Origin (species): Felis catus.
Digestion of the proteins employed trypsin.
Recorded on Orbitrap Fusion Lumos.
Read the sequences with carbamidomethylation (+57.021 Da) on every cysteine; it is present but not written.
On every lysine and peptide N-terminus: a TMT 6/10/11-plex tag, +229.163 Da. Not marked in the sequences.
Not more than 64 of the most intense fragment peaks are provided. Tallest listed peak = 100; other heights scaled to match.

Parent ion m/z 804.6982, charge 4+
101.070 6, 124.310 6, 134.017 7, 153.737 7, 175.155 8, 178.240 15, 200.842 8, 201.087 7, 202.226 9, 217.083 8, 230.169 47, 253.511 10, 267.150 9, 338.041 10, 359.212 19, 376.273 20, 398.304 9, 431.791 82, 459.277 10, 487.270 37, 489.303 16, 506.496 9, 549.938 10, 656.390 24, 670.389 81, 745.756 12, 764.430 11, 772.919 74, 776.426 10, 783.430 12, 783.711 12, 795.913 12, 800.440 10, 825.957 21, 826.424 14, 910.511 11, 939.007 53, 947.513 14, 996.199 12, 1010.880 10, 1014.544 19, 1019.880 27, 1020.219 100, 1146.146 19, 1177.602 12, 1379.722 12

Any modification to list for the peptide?
No, there is none to report.

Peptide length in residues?
The peptide is 20 residues long.

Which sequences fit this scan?
EQPQNVGKPEVACTLEDKEK
Assignment confidence: 99%

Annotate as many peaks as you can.
376.27 y1, 431.79 y3(2+), 489.30 y4(2+), 776.43 y9(2+), 825.96 y10(2+), 939.01 y12(2+), 1146.15 y14(2+), 764.43 y14(3+), 910.51 y18(3+), 359.21 b1, 487.27 b2, 826.42 b5, 670.39 b8(2+), 783.43 b10(2+), 1177.60 b17(2+), 947.51 b19(3+), 459.28 a2, 800.44 precursor-NH3(4+), 101.07 imm Q, 230.17 cleaved tag

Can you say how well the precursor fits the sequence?
The error is -1.3 ppm relative to the theoretical m/z of 804.6993.

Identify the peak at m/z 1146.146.
You are looking at y14(2+) at m/z 1146.146, which corresponds to the last 14 residues (GKPEVACTLEDKEK), charge 2+.

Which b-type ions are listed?
b1, b2, b5, b8, b10, b17 and b19.